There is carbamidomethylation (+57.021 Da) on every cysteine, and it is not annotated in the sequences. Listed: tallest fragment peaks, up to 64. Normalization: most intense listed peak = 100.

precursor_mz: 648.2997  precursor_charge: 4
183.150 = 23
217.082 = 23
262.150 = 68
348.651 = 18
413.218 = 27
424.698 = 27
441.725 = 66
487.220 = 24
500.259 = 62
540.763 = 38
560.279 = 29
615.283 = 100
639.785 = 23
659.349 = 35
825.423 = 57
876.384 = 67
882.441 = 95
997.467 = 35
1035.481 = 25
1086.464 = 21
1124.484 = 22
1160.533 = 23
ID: KSSAHSDYPISEQYDGPLDSTHR [0.90]
Mods: none; Theoretical neutral mass: 2589.1732 Da; Error: -1.3 ppm; Bond coverage: 8 of 22; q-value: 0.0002; Organism: Caenorhabditis elegans; Precursor neutral mass: 2589.170 Da; Order taken from the database: K1-Y8, I10-Q13, P17-L18, S20-R23
Labelled peaks: 217.082 is int. SE; 348.651 is b7-NH3++; 441.725 is y8++; 487.220 is b9++; 500.259 is y4; 615.283 is y5; 825.423 is y7; 876.384 is b8; 882.441 is y8; 997.467 is y9; 1160.533 is y10

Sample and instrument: Sampled organism(s): Caenorhabditis elegans. Experimental condition: material: whole animals, neuronal proteins labelled by TurboID; genotype: pkc-1(nj3) loss of function; pan-neuronal TurboID; time: young adult; extract: streptavidin-enriched proteins, total peptides. The peptides result from digestion with trypsin. Instrument used: Q Exactive HF. Fragmentation used: HCD.